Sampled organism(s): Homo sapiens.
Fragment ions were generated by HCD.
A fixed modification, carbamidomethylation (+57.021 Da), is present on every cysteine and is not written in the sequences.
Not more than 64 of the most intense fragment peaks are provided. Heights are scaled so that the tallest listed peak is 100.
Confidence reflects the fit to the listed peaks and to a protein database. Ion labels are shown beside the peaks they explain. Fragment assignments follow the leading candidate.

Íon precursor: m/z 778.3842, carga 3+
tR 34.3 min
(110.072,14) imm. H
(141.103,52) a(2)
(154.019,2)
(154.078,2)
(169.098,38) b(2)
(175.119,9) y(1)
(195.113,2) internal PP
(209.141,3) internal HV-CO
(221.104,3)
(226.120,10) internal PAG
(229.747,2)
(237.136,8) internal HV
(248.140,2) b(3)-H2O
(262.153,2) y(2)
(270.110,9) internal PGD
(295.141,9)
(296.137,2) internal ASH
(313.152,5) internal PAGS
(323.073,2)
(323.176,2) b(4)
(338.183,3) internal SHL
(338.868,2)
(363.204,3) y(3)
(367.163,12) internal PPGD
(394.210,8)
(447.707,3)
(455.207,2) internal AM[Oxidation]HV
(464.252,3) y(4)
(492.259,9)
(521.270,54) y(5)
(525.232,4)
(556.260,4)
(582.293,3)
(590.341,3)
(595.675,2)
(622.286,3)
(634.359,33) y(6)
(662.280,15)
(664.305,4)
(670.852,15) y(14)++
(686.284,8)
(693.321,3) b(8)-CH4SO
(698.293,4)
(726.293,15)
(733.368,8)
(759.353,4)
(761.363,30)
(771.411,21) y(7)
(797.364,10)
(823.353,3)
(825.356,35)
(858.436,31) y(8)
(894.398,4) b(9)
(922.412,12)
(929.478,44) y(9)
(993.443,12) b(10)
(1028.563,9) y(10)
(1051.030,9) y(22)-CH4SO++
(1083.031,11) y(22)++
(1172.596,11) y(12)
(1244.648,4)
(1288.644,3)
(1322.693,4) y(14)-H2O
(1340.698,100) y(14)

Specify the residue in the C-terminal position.
Residue: arginine (R).

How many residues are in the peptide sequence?
The peptide has 24 residues.

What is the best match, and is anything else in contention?
APPGDTAM[Oxidation]HVPAGSVASHLGTTSR
Probability correct: 99%

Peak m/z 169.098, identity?
mz=169.098; ion=b(2); description=the first 2 residues (AP), charge 1+

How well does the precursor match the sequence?
Referenced to the computed m/z of 778.3816, the error is +3.3 ppm.

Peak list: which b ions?
b2, b4, b9 and b10.